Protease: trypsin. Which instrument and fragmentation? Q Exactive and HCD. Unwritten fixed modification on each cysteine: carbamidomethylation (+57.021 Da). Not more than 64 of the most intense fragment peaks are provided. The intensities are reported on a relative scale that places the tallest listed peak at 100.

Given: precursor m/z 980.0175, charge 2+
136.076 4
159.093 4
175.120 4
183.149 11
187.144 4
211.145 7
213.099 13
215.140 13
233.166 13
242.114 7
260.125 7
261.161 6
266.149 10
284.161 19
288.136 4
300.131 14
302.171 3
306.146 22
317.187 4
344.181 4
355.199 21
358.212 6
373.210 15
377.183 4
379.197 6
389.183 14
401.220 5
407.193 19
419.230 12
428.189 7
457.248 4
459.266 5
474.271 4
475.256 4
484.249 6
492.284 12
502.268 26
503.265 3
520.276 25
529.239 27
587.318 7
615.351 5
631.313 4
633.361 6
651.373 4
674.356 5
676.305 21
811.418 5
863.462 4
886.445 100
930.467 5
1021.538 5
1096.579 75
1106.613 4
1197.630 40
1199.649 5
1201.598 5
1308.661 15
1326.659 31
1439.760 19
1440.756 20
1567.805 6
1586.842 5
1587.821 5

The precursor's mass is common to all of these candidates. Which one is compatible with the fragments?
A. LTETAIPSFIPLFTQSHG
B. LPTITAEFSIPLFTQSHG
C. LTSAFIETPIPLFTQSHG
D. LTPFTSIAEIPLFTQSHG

Option: C; peptide: LTSAFIETPIPLFTQSHG. The number of matched b and y ions is 8 for A, 7 for B, 17 for C and 8 for D.

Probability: 0.99
Fragment annotation:
| m/z | ion |
|---|---|
| 183.149 | int PI-CO |
| 187.144 | a2 |
| 211.145 | int PI |
| 213.099 | y2 |
| 215.140 | b2 |
| 233.166 | int FI-CO |
| 242.114 | int TSA-H2O |
| 260.125 | int TSA |
| 261.161 | int FI |
| 284.161 | b3-H2O |
| 288.136 | int SAF-H2O |
| 300.131 | y3 |
| 302.171 | b3 |
| 306.146 | int SAF |
| 344.181 | int IET |
| 355.199 | b4-H2O |
| 358.212 | int PLF |
| 373.210 | b4 |
| 377.183 | int FTQ |
| 407.193 | int TSAF |
| 419.230 | int SAFI |
| 428.189 | y4 |
| 492.284 | a5 |
| 502.268 | b5-H2O |
| 520.276 | b5 |
| 529.239 | y5 |
| 587.318 | int PLFTQ |
| 615.351 | b6-H2O |
| 633.361 | b6 |
| 674.356 | int PLFTQS |
| 676.305 | y6 |
| 863.462 | b8 |
| 886.445 | y8 |
| 1096.579 | y10 |
| 1197.630 | y11 |
| 1308.661 | y12-H2O |
| 1326.659 | y12 |
| 1439.760 | y13 |
| 1440.756 | y13 isotope |
| 1586.842 | y14 |